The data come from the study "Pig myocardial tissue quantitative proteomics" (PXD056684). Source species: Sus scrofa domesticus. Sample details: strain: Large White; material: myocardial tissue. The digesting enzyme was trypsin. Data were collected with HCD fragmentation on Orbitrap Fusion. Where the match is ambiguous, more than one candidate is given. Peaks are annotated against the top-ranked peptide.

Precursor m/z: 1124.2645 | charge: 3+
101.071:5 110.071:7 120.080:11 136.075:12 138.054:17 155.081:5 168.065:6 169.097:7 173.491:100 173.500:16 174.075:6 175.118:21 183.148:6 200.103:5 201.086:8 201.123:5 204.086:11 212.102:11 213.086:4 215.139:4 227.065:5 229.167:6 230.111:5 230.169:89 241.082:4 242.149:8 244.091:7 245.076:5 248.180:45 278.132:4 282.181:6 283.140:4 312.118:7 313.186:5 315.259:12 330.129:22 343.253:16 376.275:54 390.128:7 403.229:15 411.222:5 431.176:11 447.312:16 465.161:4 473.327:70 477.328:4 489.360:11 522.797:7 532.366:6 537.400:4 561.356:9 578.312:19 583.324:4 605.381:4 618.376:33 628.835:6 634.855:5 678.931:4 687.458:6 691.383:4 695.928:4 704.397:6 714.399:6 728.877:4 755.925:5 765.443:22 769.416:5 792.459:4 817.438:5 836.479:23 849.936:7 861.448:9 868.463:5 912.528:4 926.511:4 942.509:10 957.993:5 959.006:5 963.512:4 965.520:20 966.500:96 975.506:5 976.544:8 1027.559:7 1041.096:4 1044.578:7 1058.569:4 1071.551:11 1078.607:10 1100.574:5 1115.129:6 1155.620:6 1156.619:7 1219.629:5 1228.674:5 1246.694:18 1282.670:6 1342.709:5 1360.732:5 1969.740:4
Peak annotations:
y1 +K[+229.1629]	376.275
y2 +A	447.312
y3 +N	561.356
y4 +G	618.376
y5 +F	765.443
y6 +A	836.479
y7 +E	965.520
y8 +L	1078.607
y10 +PA	1246.694
y11 +N	1360.732
b6	942.509
b8 +GT	1100.574
b10 +LE	1342.709
b13²⁺ +DQI	849.936
y10-H2O	1228.674
int(PAL)	282.181
int(ANP)	283.140
int(IQA)	313.186
int(PALE)	411.222
imm Q	101.071
imm F	120.080
cleaved tag	230.169
Matches:
1) [+229.1629]-EQTPGK[+72.0211]GTLEDQIIQANPALEAFGNAK[+229.1629]: 75%
Observed mass: 3369.772 Da